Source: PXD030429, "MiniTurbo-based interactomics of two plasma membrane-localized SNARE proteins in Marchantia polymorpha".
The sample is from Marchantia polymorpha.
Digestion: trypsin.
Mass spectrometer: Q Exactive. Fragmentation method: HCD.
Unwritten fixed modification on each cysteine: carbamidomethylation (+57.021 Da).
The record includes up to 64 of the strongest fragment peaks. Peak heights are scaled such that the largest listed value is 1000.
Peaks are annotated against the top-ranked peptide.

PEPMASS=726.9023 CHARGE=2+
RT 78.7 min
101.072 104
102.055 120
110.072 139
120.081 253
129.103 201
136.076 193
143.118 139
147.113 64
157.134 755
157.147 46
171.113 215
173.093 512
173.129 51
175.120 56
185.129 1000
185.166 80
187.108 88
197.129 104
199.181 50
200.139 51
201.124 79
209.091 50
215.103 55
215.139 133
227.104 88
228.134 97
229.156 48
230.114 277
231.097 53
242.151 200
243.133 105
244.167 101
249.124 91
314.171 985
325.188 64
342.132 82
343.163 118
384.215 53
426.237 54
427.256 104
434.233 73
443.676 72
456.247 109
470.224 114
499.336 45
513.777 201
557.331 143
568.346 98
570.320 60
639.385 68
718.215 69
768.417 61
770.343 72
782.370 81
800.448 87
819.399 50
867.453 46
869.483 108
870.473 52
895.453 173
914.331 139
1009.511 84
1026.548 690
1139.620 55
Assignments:
ion	m/z
y5	557.33
y7	800.45
y9	1026.55
y9^2	513.78
y10^2	570.32
b2	185.13
b3	314.17
b4	427.26
y8-18^2	456.25
a2	157.13
internal-NL-28	200.14
internal-PE-18	209.09
internal-IE-28	215.14
internal-PE	227.10
internal-NL	228.13
internal-IE	243.13
internal-PED	342.13
internal-PTNL	426.24
internal-PEDK	470.22
imm. E	102.06
Possible peptides: {"AIELPEDKPTNLL": "70%", "another sequence or form": "30%"}
Measured neutral mass: 1451.790 Da